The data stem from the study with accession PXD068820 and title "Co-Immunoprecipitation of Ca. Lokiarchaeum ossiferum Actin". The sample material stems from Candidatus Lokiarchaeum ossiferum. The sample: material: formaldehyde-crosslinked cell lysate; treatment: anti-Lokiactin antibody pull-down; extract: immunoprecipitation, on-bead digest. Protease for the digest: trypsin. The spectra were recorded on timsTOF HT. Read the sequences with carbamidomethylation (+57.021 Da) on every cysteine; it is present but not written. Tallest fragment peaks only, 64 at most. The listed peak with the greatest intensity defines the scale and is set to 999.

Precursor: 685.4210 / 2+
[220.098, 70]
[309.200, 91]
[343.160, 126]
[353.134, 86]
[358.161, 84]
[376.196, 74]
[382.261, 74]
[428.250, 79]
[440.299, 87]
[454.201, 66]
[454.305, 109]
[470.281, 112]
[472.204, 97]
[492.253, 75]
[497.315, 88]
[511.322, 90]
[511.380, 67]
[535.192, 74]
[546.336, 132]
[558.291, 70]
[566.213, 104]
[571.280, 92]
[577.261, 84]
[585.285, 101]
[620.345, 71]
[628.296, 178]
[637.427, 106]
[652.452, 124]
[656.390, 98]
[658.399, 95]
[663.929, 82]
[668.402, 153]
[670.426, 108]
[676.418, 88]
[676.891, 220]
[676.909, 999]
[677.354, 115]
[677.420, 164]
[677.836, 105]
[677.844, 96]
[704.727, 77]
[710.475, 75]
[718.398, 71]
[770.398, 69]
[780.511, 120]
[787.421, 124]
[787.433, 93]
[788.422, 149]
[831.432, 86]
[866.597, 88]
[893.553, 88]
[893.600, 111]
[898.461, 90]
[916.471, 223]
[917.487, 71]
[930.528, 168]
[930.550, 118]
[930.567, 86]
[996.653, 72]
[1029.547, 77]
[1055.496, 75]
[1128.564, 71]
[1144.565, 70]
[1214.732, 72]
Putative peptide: RGIIVIGALTNSR (very likely)
Formula: C59H108N20O17
Bonds covered: 5 of 12
Precursor neutral mass: 1368.827 Da
Fragment matches: 376.196 (y3) | 718.398 (y7) | 930.528 (y9) | 440.299 (b4) | 652.452 (b6) | 780.511 (b8) | 893.600 (b9) | 309.200 (b3-H2O) | 546.336 (b11-NH3(2+)) | 676.418 (prec-H2O(2+)) | 676.909 (prec-NH3(2+))